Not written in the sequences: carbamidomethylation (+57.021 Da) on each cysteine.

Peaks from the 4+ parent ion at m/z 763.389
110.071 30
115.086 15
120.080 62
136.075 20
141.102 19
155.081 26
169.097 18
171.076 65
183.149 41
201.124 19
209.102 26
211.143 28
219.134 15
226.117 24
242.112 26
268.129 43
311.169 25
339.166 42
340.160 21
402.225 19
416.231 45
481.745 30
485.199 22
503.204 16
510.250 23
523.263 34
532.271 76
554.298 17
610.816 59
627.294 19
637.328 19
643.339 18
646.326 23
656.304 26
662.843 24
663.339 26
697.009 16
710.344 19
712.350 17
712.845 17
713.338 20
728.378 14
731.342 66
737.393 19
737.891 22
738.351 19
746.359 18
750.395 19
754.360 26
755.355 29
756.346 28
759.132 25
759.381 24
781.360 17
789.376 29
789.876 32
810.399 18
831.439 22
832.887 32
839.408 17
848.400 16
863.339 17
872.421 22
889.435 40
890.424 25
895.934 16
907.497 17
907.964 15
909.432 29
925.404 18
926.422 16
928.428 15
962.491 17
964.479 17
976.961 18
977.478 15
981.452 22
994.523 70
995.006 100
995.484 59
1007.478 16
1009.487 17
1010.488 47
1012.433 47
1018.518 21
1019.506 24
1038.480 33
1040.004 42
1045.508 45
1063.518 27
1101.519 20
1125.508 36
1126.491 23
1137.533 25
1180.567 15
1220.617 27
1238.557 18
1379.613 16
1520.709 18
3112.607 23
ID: VSIHSLGHMTPILSPQNLLSCDTHHQK (0.90)
PTMs: only the fixed ones; Molecular formula: C131H212N40O40S2; Calculated monoisotopic mass: 3049.5226 Da; Source protein: Tubulointerstitial nephritis antigen-like (Tinagl1, Q9EQT5); Location: 241-267
Marked peaks: 110.071 is H immonium, 169.097 is b2-H2O, 340.160 is internal-PQN, 416.231 is b8++, 481.745 is b9++, 523.263 is b10-H2O++, 532.271 is b10++, 637.328 is b12++, 663.339 is y17+++, 697.009 is y18+++, 728.378 is b14-H2O++, 737.393 is b14++, 737.891 is b14++ 13C, 759.132 is p-NH3++++, 759.381 is p-NH3++++ 13C, 789.376 is y13++, 789.876 is y13++ 13C, 831.439 is b8, 832.887 is y14++, 889.435 is y15++, 925.404 is y7, 962.491 is b9, 994.523 is y17++, 1012.433 is y8, 1045.508 is b10-H2O, 1063.518 is b10, 1125.508 is y9

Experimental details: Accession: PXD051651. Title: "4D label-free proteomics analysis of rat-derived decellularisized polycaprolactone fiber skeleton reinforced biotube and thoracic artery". Organism(s): Rattus norvegicus. Experimental condition: material: decellularized polycaprolactone fiber reinforced biotube. The enzyme used for digestion was trypsin. Which instrument and fragmentation? Orbitrap Fusion and HCD.